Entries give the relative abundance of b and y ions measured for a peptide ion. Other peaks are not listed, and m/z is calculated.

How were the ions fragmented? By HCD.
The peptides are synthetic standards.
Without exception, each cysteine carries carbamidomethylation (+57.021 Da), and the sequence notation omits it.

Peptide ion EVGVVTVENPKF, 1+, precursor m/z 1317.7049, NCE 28
286.140 13 b_3
294.181 21 y_2
385.208 47 b_4
391.234 59 y_3
484.277 43 b_5
505.277 100 y_4
585.324 47 b_6
634.320 91 y_5
684.393 29 b_7
733.388 35 y_6
813.435 40 b_8
834.436 69 y_7
927.478 50 b_9
933.504 30 y_8
1089.594 34 y_10
1152.626 19 b_11
1188.662 6 y_11

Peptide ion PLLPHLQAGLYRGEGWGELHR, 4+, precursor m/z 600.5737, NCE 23
211.144 43 b_2
324.228 14 b_3
336.216 14 b_6 2+
400.245 29 b_7 2+
558.340 29 b_5
614.652 29 y_16 3+
660.338 29 y_17 3+
692.689 100 y_18 3+
730.384 100 y_19 3+
765.384 29 y_13 2+
768.078 57 y_20 3+
800.903 43 y_14 2+
864.932 29 y_15 2+

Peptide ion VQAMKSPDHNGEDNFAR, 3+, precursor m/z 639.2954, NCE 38
175.119 55 y_1
228.134 99 b_2
246.156 6 y_2
299.171 63 b_3
507.267 87 y_4
530.234 51 y_9 2+
587.747 5 y_10 2+
622.294 43 y_5
636.274 42 y_11 2+
645.339 5 b_6
679.790 51 y_12 2+
743.837 15 y_13 2+
751.337 17 y_6
808.358 96 y_7
809.357 43 y_14 2+
844.876 13 y_15 2+
922.401 100 y_8
994.477 5 b_9
1059.460 56 y_9
1174.487 19 y_10
1271.540 59 y_11
1358.572 21 y_12